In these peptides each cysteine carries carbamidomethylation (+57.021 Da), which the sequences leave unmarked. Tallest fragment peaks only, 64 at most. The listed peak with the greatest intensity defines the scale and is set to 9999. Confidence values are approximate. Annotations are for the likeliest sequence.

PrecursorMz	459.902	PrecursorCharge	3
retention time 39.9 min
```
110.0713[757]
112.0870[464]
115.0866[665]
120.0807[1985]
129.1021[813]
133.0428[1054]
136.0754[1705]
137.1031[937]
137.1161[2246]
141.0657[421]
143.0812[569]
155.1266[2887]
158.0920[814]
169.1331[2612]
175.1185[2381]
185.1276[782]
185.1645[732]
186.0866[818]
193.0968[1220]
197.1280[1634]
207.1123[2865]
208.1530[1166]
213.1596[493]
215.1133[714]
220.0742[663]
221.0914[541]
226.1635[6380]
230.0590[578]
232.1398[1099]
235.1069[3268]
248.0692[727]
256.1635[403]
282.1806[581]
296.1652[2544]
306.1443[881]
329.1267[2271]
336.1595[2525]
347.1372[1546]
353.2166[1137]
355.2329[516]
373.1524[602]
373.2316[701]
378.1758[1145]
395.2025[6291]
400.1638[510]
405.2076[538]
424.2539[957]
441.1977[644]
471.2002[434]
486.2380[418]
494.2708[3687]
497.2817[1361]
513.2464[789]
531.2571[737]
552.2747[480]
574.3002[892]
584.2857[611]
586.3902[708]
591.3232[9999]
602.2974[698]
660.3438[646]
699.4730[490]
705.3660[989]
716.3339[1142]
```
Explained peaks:
- 175.12: y1
- 232.14: y2
- 395.20: y3
- 494.27: y4
- 591.32: y5
- 296.17: y5++
- 705.37: y6
- 248.07: b2
- 347.14: b3
- 531.26: b5
- 602.30: b6
- 158.09: y1-NH3
- 215.11: y2-NH3
- 378.18: y3-NH3
- 574.30: y5-NH3
- 230.06: b2-H2O
- 329.13: b3-H2O
- 513.25: b5-H2O
- 584.29: b6-H2O
- 133.04: a1
- 220.07: a2
- 115.09: AA-CO internal
- 143.08: AA internal
- 169.13: PV-CO internal
- 185.13: LA internal
- 185.16: VL-CO internal
- 186.09: AN internal
- 193.10: YG-CO internal
- 197.13: PV internal
- 213.16: VL internal
- 221.09: YG internal
- 256.16: LAA internal
- 355.23: VLAA internal
- 112.09: imm. R-NH3
- 136.08: imm. Y
Candidates:
- CSVLAAANPVYGR 99%
PTMs: only the fixed ones | Elemental formula: C59H96N18O18S | Protein match: DNA replication licensing factor MCM3 (MCM3, P25205) | Taxon: Homo sapiens | Observed mass: 1376.684 Da | Stretches of unproven order: C1-S2, L4-A5

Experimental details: Organism of origin: Homo sapiens. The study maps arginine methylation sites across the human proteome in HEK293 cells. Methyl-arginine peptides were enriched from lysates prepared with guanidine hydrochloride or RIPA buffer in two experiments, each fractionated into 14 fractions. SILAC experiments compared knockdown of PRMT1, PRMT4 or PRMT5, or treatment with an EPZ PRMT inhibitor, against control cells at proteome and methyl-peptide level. Sample conditions: strain: HEK293; material: cells; extract: total proteome; method: SILAC labelling; fraction: 05. Digestion of the proteins employed trypsin. Peptides were fragmented with HCD.